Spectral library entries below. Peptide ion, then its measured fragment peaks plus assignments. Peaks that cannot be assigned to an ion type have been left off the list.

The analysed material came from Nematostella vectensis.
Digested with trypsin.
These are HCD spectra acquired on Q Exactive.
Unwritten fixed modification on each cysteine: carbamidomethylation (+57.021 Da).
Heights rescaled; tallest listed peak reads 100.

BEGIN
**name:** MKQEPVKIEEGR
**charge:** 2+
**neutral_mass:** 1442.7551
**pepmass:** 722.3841
Ion m/z   I [%]     ion
-----------------------------
104.05    9         imm M
175.12    4         y1
232.14    30        y2
258.11    14        internal-QE
260.14    26        b2
361.18    13        y3
388.20    24        b3
464.27    5         y8²⁺
490.23    11        y4
517.24    15        b4
519.79    5         y9-H2O²⁺
583.82    17        y10-H2O²⁺
584.31    23        y10-NH3²⁺
592.82    28        y10²⁺
603.31    12        y5
656.86    19        y11²⁺
713.87    12        precursor-NH3²⁺
731.41    11        y6
910.49    4         y8-NH3
927.52    100       y8
1056.57   35        y9
1167.59   10        y10-NH3
1184.62   25        y10
END
Estimated confidence: 99%

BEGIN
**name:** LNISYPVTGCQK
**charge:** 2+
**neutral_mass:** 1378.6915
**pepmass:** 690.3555
Ion m/z   I [%]     ion
-----------------------------
129.10    8         y1-H2O
133.04    17        imm C(cam)
136.08    17        imm Y
183.11    10        internal-IS-H2O
200.14    13        a2
201.12    3         internal-IS
211.11    10        b2-NH3
228.13    100       b2
341.22    11        b3
410.24    9         b4-H2O
411.22    2         b4-NH3
428.25    6         b4
435.20    3         y3
476.73    5         y8²⁺
492.22    12        y4
593.27    23        y5
771.38    3         y7-H2O
772.36    3         y7-NH3
789.39    97        y7
952.46    22        y8
1039.49   33        y9
1152.57   9         y10
END
Estimated confidence: 99%

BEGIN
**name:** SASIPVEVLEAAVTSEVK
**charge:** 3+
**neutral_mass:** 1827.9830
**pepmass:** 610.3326
Ion m/z   I [%]     ion
-----------------------------
129.10    86        y1-H2O
130.09    32        y1-NH3
131.08    63        a2
147.11    43        y1
159.08    100       b2
228.10    78        b3-H2O
246.11    47        b3
246.18    35        y2
326.17    82        internal-PVE
341.18    49        b4-H2O
425.24    61        internal-PVEV
462.25    51        y4
563.30    86        y5
662.37    64        y6
733.41    72        y7
804.45    66        y8
933.48    74        y9
1046.58   37        y10
END
Estimated confidence: 99%